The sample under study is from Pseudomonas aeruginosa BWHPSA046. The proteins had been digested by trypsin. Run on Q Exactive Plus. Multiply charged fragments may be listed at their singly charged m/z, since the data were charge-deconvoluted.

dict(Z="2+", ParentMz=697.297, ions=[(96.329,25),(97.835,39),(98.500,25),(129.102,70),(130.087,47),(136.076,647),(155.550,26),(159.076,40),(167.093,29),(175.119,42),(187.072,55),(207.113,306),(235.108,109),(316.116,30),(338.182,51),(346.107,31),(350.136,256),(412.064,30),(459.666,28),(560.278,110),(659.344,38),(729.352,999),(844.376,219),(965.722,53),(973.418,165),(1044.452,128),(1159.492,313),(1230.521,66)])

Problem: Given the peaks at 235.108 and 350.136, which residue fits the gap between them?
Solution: A residue mass of 115.027, that of aspartate (D), matches the observed gap of 115.028.

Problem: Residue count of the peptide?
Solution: Peptide length = 12 residues.

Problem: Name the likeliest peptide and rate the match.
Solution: YADAEDPEEQAR (prob. 0.99)

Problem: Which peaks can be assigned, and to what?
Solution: 136.08 is immonium Y, 159.08 is int. AD-CO, 175.12 is y1, 187.07 is int. AD, 207.11 is a2, 235.11 is b2, 316.12 is int. DAE, 350.14 is b3, 729.35 is y6, 844.38 is y7, 973.42 is y8, 1044.45 is y9, 1159.49 is y10, 1230.52 is y11

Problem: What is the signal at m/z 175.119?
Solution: That's y1 at m/z 175.119, in other words the last residue (R), charge 1+.

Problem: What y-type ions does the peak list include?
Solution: y1, y6, y7, y8, y9, y10 and y11.